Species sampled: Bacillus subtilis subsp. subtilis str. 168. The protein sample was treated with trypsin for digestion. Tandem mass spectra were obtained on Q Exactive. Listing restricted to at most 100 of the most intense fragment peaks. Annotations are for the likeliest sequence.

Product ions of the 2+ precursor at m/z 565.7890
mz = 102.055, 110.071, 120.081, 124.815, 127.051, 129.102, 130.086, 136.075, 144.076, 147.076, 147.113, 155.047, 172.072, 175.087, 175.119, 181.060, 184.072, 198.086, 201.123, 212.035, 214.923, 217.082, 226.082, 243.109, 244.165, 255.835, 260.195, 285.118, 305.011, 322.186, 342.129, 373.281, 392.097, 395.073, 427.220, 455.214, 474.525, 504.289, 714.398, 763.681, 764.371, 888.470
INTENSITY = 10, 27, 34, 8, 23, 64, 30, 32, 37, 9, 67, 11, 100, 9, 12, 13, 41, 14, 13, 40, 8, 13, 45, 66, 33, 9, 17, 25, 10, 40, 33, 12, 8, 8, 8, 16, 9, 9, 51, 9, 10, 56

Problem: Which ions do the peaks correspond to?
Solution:
mz,ion
172.072,b2
147.113,y1
243.109,b3
129.102,y1-H2O
888.470,y8
714.398,y6
226.082,b3-NH3
144.076,a2
342.129,internal PED
130.086,y1-NH3
260.195,y2
455.214,internal PEDI
373.281,y3
155.047,b2-NH3
102.055,imm. E

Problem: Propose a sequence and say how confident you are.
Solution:
- NGASSPEDIIK, very strong

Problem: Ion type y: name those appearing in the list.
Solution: y1, y2, y3, y6 and y8.

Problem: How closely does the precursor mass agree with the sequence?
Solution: A theoretical m/z of 565.7880 puts the error at +1.7 ppm.